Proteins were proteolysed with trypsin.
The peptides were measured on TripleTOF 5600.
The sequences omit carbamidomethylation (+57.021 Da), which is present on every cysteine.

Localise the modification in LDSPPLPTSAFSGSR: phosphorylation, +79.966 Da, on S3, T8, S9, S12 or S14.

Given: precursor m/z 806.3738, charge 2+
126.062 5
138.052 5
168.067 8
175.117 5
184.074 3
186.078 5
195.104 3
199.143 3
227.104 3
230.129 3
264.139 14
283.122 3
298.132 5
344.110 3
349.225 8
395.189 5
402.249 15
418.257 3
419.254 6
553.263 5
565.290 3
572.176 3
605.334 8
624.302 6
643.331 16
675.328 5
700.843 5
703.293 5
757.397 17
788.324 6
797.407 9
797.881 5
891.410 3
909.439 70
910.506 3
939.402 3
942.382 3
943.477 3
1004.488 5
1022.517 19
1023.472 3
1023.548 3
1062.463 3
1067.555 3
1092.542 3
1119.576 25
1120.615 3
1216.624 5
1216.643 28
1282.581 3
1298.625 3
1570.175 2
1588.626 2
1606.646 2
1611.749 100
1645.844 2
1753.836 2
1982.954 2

The site that agrees with y9 at 909.439, y10 at 1022.517 and y11 at 1119.576 is S3 and not T8. The signal assigned to y9 at 909.439, y10 at 1022.517 and y11 at 1119.576 is compatible with S3 and not with S9. Putting the modification on S3 matches y9 at 909.439, y10 at 1022.517 and y11 at 1119.576; putting it on S12 does not. Answer: S3 (LDS(+79.97)PPLPTSAFSGSR).

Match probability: 99%
Peak identities:
y1 175.117
y5 553.263
y6 624.302
y9 909.439
y10 1022.517
y11 1119.576
y12 1216.624
b6 703.293
y9-H2O 891.410
y10-H2O 1004.488
y13-H3PO4^2+ 643.331
y14-H3PO4^2+ 700.843
b3-H3PO4 298.132
b4-H3PO4 395.189
b6-H3PO4 605.334
p-H3PO4^2+ 757.397